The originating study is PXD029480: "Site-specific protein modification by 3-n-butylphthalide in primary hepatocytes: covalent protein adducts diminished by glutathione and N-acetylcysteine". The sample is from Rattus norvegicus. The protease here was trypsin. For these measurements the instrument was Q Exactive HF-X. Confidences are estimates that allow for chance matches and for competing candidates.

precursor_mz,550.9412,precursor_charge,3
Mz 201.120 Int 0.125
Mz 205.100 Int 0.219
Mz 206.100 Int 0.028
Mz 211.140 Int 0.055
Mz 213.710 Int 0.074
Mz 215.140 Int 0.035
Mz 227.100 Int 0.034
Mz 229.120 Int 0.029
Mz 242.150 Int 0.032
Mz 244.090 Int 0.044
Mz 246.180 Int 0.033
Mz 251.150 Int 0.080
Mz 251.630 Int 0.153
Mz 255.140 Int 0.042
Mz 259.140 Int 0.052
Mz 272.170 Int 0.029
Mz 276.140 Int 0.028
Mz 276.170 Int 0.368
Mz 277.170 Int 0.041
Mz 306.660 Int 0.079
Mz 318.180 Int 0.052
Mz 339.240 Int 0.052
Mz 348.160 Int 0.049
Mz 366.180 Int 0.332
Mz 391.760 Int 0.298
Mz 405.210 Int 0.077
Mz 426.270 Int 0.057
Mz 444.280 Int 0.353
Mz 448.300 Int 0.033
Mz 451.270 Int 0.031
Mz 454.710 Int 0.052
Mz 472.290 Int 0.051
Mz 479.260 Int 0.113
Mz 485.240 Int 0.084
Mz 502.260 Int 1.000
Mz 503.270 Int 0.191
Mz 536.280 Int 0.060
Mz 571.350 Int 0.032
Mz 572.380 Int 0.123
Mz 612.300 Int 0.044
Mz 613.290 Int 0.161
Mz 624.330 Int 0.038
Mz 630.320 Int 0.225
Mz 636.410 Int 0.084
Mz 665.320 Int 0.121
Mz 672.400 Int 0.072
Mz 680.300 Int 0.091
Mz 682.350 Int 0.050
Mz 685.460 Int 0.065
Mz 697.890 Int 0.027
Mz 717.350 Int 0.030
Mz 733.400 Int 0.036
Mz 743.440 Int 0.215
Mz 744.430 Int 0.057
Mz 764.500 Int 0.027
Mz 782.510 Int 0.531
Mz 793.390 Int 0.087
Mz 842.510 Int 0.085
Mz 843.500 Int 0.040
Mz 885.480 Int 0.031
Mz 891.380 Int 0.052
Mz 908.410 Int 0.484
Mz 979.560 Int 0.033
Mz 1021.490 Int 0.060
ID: DLHLGEQDLQPETR
Confidence in the match: 0.99
Alternatives: none
Mods: none
Molecular formula: C69H111N21O26
Theoretical neutral mass: 1649.8009 Da
Matched intensity: 53%
Stretches of unproven order: D1-L2, T13-R14
Labelled peaks:
276.17: y2
405.21: y3
502.26: y4
251.63: y4^2
630.32: y5
229.12: b2
366.18: b3
479.26: b4
536.28: b5
665.32: b6
793.39: b7
908.41: b8
454.71: b8^2
1021.49: b9
259.14: y2-NH3
485.24: y4-NH3
612.30: y5-H2O
613.29: y5-NH3
306.66: y5-H2O^2
348.16: b3-H2O
891.38: b8-NH3
201.12: a2
242.15: internal LQ
251.15: internal LH